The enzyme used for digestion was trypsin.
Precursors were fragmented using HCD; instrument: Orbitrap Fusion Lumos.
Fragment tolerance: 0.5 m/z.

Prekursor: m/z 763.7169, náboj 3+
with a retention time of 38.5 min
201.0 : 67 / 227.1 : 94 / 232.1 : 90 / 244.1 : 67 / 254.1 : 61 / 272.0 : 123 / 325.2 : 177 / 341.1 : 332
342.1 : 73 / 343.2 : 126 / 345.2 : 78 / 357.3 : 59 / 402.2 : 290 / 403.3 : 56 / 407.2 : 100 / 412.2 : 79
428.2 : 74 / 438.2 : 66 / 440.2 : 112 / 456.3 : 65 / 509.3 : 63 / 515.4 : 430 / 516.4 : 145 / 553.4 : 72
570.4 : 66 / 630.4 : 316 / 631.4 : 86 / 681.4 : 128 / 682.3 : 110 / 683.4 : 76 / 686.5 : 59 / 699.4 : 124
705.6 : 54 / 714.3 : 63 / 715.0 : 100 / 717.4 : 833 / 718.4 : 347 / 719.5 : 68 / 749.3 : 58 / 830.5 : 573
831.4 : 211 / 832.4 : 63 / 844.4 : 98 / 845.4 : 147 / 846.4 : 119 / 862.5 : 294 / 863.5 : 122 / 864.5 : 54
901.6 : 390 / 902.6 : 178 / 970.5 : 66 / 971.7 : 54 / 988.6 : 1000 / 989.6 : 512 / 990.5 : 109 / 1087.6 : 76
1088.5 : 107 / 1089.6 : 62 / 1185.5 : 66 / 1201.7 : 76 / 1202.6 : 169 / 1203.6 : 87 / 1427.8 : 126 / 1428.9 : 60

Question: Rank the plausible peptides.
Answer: EAAALNEYPENVSALSDLGIGR - 0.99

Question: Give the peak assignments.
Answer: 232.1 = y2, 345.2 = y3, 402.2 = y4, 515.4 = y5, 630.4 = y6, 717.4 = y7, 830.5 = y8, 901.6 = y9, 988.6 = y10, 1087.6 = y11, 1201.7 = y12, 1427.8 = y14, 714.3 = y14²⁺, 201.0 = b2, 272.0 = b3, 343.2 = b4, 456.3 = b5, 570.4 = b6, 699.4 = b7, 862.5 = b8, 1088.5 = b10, 1202.6 = b11, 970.5 = y10-H2O, 254.1 = b3-H2O, 325.2 = b4-H2O, 438.2 = b5-H2O, 553.4 = b6-NH3, 681.4 = b7-H2O, 844.4 = b8-H2O, 845.4 = b8-NH3, 1185.5 = b11-NH3, 244.1 = a3, 428.2 = a5, 403.3 = y4+i, 516.4 = y5+i, 631.4 = y6+i, 718.4 = y7+i, 831.4 = y8+i, 863.5 = b8+i, 902.6 = y9+i, 989.6 = y10+i, 1089.6 = b10+i, 1203.6 = b11+i, 1428.9 = y14+i

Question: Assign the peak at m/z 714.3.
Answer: Ion y14²⁺ is the peak at m/z 714.3: the last 14 residues (PENVSALSDLGIGR), charge 2+.

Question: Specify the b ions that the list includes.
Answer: b2, b3, b4, b5, b6, b7, b8, b10 and b11.

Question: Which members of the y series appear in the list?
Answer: y2, y3, y4, y5, y6, y7, y8, y9, y10, y11, y12 and y14.